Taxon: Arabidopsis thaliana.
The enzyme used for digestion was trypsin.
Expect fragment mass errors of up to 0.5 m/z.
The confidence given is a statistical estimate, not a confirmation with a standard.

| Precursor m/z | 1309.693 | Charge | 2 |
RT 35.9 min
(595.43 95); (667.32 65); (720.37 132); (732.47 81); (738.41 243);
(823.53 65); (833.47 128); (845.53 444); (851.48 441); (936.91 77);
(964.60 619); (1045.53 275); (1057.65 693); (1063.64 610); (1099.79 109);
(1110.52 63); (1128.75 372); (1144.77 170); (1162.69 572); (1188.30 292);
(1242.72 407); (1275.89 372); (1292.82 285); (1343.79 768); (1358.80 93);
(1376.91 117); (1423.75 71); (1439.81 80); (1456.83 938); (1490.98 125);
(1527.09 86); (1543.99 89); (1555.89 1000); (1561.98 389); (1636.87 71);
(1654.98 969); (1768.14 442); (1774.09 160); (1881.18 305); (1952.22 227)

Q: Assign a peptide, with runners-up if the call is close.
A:
#1 EDVWHALIVVITNAPDLHGYTVR	almost certain

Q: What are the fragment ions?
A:
y5+: 595.43
b5+: 667.32
b6-H2O+: 720.37
y6+: 732.47
b6+: 738.41
a7+: 823.53
b7-H2O+: 833.47
y7+: 845.53
b7+: 851.48
b8+: 964.60
b9-H2O+ or y19++: 1045.53
y9+: 1057.65
b9+: 1063.64
y10-H2O+: 1110.52
y10+: 1128.75
b10-H2O+: 1144.77
b10+: 1162.69
y11+: 1242.72
b11+: 1275.89
y12+: 1343.79
b12-H2O+: 1358.80
b12+: 1376.91
y13-NH3+: 1439.81
y13+: 1456.83
b13+: 1490.98
b14-H2O+: 1543.99
y14+: 1555.89
b14+: 1561.98
y15-H2O+: 1636.87
y15+: 1654.98
y16+: 1768.14
b16+: 1774.09
y17+: 1881.18
y18+: 1952.22

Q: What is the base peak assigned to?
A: m/z 1555.89 = y14+; the last 14 residues (VITNAPDLHGYTVR), charge 1+.

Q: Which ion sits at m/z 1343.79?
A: For m/z 1343.79, the assignment is y12+: the last 12 residues (TNAPDLHGYTVR), charge 1+.

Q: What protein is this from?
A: AP-1 complex subunit gamma-2 (At1g60070, Q9ZUI6), residues 439 to 461; the same sequence is also encoded elsewhere (other genes: 3).